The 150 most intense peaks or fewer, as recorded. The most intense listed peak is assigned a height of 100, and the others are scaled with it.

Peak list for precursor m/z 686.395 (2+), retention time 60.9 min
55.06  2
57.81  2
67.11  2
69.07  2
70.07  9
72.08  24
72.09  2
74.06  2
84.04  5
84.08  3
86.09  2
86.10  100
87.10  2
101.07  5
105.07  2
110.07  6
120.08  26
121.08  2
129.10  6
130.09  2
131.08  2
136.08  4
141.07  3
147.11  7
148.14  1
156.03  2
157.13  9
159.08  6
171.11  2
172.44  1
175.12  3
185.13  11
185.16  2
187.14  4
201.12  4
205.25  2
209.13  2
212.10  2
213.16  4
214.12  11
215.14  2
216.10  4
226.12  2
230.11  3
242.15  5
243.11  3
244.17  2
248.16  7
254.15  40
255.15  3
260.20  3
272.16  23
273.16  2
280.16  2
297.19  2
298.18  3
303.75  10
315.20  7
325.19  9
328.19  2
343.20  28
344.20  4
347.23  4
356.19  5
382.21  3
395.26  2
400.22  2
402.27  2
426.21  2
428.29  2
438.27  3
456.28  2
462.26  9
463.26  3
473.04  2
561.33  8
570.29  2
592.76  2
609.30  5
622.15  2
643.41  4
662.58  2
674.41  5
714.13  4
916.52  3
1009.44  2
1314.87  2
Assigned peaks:
y1	147.11
y2	248.16
y3	347.23
y4	462.26
y5	561.33
y6	674.41
y9	916.52
b2	159.08
b3	272.16
b4	343.20
b5	456.28
y1-18	129.10
y1-17	130.09
b2-18	141.07
b3-18	254.15
b4-18	325.19
b5-18	438.27
a2	131.08
a3	244.17
a4	315.20
a5	428.29
int(LA-28)	157.13
int(IG)	171.11
int(LA)	185.13
int(LV-28)	185.16
int(TL-28)	187.14
int(VT)	201.12
int(LV)	213.16
int(TL)	215.14
int(AIG)	242.15
int(GNA)	243.11
int(AIGN)	356.19
immonium V	72.08
immonium T	74.06
immonium K-17	84.08
immonium L/I	86.10
immonium L/I M+1	87.10
b3-18 M+1	255.15
b3 M+1	273.16
b4 M+1	344.20
y4 M+1	463.26
Top candidate: GTLAIGNALVDVTK (prob. 99%)
Formula: C60H106N16O20
Monoisotopic mass: 1370.7769 Da
Cleavages seen: 10 of 13
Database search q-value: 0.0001
From protein: Phosphoglycerate kinase (pgk, A0A3F3H4C0)
Position in protein: 339-352
Order not fixed by the main ion series: G1-T2, G6-A8

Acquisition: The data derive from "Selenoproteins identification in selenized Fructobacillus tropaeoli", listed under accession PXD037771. Organism: Fructobacillus tropaeoli. The proteins had been digested by trypsin. Instrument: Q Exactive HF (fragmentation by HCD).